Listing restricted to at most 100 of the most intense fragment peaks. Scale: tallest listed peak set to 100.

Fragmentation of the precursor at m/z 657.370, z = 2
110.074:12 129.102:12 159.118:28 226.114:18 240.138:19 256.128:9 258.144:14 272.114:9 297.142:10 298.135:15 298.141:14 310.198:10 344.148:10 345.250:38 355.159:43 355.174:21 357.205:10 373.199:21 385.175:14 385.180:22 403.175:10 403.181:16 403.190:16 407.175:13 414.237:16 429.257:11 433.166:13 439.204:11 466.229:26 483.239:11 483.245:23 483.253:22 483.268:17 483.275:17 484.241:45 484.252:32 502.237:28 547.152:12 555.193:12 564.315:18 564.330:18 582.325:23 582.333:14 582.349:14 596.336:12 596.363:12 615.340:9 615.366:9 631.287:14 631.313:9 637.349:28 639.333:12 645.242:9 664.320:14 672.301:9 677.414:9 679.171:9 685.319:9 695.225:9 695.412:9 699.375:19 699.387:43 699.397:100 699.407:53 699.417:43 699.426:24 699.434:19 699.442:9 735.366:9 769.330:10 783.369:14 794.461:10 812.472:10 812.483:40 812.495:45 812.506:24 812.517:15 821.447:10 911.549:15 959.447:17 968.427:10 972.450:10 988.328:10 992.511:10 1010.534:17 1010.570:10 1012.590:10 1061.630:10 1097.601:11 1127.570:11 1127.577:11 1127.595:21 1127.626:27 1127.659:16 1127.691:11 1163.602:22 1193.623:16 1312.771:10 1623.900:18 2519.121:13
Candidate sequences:
#1 SVDTVIPAGEKVV 99%
Modifications: none; Calculated monoisotopic mass: 1312.7238 Da; Share of listed intensity explained: 17%; Species: Homo sapiens; Order not shown by the fragments: S1-V2, P7-E10
Labelled peaks:
y7: 699.407
b5-H2O: 484.241
y8: 812.483
y3: 345.250
y11: 1127.626
y11++: 564.315
b4: 403.181
y9: 911.549
b4-H2O: 385.175
b11: 1097.601
y10: 1012.590
b6: 615.340

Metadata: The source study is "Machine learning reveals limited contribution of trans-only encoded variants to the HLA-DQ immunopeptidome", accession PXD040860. The sample originates from Homo sapiens. Experimental condition: run type: fraction series; strain: IHW09052; material: HLA-homozygous B lymphoblastoid cells; medium: RPMI with 15% fetal bovine serum and sodium pyruvate; extract: HLA-DQ-bound peptides (SPVL3 antibody affinity eluate); fraction: RP-HPLC fraction 20. No protease was used to prepare these peptides. Acquisition was done on TripleTOF 5600.